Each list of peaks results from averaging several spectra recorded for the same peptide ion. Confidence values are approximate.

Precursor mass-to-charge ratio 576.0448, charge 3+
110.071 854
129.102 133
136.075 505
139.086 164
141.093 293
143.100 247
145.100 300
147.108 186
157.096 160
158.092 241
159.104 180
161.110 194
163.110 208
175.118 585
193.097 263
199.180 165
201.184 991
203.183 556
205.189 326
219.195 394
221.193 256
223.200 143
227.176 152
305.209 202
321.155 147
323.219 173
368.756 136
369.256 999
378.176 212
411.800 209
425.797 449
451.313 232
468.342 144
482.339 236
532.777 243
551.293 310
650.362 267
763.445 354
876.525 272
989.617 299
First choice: (+304.21)-K(+304.21)LILVGVGYR
Confidence in the match: 99%
Intensity explained: 41%
Bonds covered: 6 of 9
Marked peaks:
110.071 854 ?
129.102 133 ?
136.075 505 imm(Y)
139.086 164 ?
141.093 293 ?
143.100 247 ?
145.100 300 ?
147.108 186 ?
157.096 160 ?
158.092 241 y1-NH3
159.104 180 ?
161.110 194 ?
163.110 208 ?
175.118 585 y1
193.097 263 ?
199.180 165 ?
201.184 991 ?
203.183 556 ?
205.189 326 ?
219.195 394 ?
221.193 256 ?
223.200 143 ?
227.176 152 ?
305.209 202 intact tag
321.155 147 y2-NH3
323.219 173 ?
368.756 136 ?
369.256 999 b1(2+)
378.176 212 y3-NH3
411.800 209 ?
425.797 449 b2(2+)
451.313 232 ?
468.342 144 ?
482.339 236 b3(2+)
532.777 243 ?
551.293 310 y5
650.362 267 y6
763.445 354 y7
876.525 272 y8
989.617 299 y9

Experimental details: The analysed material came from Arabidopsis thaliana. Precursors were fragmented using HCD.